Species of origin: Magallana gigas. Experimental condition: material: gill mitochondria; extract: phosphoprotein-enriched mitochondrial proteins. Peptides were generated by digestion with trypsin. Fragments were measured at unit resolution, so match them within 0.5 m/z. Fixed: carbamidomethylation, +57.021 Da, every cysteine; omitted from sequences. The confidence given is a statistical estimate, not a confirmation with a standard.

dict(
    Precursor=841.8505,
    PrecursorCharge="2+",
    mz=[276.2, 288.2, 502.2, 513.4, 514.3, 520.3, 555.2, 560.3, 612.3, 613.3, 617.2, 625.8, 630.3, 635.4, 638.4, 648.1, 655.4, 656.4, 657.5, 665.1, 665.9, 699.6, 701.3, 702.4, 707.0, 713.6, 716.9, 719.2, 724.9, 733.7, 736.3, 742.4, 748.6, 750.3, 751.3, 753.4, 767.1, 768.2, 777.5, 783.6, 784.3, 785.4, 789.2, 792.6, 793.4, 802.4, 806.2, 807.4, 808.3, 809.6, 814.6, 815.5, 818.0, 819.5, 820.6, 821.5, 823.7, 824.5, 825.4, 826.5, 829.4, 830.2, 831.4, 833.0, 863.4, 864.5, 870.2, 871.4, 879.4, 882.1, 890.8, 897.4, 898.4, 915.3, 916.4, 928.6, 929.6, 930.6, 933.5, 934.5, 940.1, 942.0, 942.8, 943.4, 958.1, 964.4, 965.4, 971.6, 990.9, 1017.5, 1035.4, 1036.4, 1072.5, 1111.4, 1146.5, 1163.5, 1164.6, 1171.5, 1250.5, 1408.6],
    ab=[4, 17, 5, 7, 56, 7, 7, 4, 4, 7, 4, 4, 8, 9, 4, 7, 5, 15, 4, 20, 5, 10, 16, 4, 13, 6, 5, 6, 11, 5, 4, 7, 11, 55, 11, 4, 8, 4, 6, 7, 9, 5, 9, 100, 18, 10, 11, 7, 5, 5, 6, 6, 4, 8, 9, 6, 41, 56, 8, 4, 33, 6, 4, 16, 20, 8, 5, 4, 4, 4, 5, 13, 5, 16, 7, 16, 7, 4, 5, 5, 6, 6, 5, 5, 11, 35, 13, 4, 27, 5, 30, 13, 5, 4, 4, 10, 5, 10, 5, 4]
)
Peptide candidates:
- ESTDSQATIDDEDTR 0.99
Mods: none
Calculated mass: 1681.6915 Da
Error: -3.0 ppm
Explained intensity: 29%
Backbone bonds with an ion: 7 of 14
Observed mass: 1681.686 Da
Order not shown by the fragments: E1-D4, S5-Q6, D11-D13, T14-R15
Fragment ions: 276.2 y2, 630.3 b6-H2O, 635.4 y5, 701.3 b7-H2O, 719.2 b7, 724.9 y13-H2O^2+, 750.3 y6, 751.3 y6 iso1, 802.4 b8-H2O, 820.6 b8, 821.5 b8 iso1, 833.0 p-H2O^2+, 863.4 y7, 864.5 y7 iso1, 915.3 b9-H2O, 933.5 b9, 964.4 y8, 965.4 y8 iso1, 1017.5 y9-H2O, 1035.4 y9, 1036.4 y9 iso1, 1163.5 y10 or b11, 1250.5 y11